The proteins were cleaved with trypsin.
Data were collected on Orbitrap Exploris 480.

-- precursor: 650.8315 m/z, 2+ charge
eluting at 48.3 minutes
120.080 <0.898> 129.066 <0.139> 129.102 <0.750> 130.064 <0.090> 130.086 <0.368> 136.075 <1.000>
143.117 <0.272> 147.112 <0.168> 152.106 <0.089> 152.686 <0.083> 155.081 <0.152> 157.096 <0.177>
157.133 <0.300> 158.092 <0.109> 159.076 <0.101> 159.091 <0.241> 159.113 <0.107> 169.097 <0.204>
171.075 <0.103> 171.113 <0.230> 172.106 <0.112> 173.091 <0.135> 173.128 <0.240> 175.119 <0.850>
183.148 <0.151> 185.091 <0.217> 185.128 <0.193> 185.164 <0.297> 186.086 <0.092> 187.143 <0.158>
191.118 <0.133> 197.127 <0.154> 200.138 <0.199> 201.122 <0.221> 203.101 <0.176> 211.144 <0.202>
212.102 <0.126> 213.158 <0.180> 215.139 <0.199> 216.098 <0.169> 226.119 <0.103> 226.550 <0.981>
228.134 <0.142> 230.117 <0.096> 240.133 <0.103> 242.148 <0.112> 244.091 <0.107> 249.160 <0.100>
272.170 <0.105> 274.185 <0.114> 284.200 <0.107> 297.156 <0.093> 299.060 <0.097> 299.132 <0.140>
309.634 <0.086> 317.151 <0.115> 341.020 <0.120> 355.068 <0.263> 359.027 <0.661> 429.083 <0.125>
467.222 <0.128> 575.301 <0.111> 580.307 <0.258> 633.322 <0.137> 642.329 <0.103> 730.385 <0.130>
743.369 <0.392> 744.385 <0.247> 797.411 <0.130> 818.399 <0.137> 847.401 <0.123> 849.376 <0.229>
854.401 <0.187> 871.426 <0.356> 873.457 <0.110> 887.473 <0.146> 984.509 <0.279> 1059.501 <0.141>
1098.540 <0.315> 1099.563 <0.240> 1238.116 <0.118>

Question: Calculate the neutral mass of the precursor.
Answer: Neutral mass: 1299.648 Da; formula: (m/z − 1.00728) × 2.

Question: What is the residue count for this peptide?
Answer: 10 residues long.

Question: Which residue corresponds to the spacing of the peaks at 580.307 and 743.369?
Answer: The difference is 163.062, which corresponds to tyrosine (Y), residue mass 163.063.

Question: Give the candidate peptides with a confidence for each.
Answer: TTNLQYIYER (99%)

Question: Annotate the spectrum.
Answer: 175.12 is y1, 467.22 is y3, 580.31 is y4, 743.37 is y5, 871.43 is y6, 984.51 is y7, 1098.54 is y8, 203.10 is b2, 158.09 is y1-NH3, 854.40 is y6-NH3, 185.09 is b2-H2O, 299.13 is b3-H2O, 136.08 is imm. Y

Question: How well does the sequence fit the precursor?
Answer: theoretical_mz=650.8302; error=+1.9 ppm.

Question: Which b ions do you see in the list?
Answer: b2.

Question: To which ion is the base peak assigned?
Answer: Peak at m/z 136.075, assigned imm. Y: the immonium ion of tyrosine.

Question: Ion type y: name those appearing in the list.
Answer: y1, y3, y4, y5, y6, y7 and y8.